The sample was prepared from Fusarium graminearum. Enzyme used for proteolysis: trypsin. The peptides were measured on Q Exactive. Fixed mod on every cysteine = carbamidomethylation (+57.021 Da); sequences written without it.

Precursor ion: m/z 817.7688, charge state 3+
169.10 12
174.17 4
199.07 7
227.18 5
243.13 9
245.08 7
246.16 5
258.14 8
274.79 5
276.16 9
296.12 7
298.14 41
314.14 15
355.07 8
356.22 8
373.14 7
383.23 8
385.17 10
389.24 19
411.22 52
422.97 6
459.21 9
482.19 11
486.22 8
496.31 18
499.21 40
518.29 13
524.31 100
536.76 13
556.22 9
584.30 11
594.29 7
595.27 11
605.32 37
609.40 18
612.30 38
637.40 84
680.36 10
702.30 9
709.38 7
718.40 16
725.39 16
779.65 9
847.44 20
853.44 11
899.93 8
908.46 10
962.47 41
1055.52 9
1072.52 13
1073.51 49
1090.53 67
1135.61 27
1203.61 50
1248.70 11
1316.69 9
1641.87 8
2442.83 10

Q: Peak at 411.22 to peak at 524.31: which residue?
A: Gap: 113.09 | Match: leucine or isoleucine (L/I) | Residue mass: 113.08

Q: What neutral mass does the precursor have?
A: 2450.285 Da, from (m/z − 1.00728) × 3.

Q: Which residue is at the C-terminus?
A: Residue: lysine (K).

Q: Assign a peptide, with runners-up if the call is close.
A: PAEILIPTDANLIQDEISELEK
ID confidence: firm, 99%

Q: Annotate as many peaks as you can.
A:
276.16,y2
389.24,y3
518.29,y4
605.32,y5
718.40,y6
847.44,y7
962.47,y8
1090.53,y9
1203.61,y10
1316.69,y11
169.10,b2
298.14,b3
411.22,b4
524.31,b5
637.40,b6
1135.61,b11
1248.70,b12
258.14,y2-H2O
1072.52,y9-H2O
1073.51,y9-NH3
536.76,y9-H2O++
383.23,a4
496.31,a5
609.40,a6
227.18,int. IL
243.13,int. EI
245.08,int. DE
296.12,int. PTD-H2O
314.14,int. PTD
356.22,int. EIL
373.14,int. QDE
385.17,int. PTDA
459.21,int. EISE
486.22,int. IQDE
499.21,int. PTDAN
612.30,int. PTDANL

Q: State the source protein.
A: Urease accessory protein (FUG_LOCUS89401, A0A2H3HSX0, Gibberella zeae), residues 2 to 23.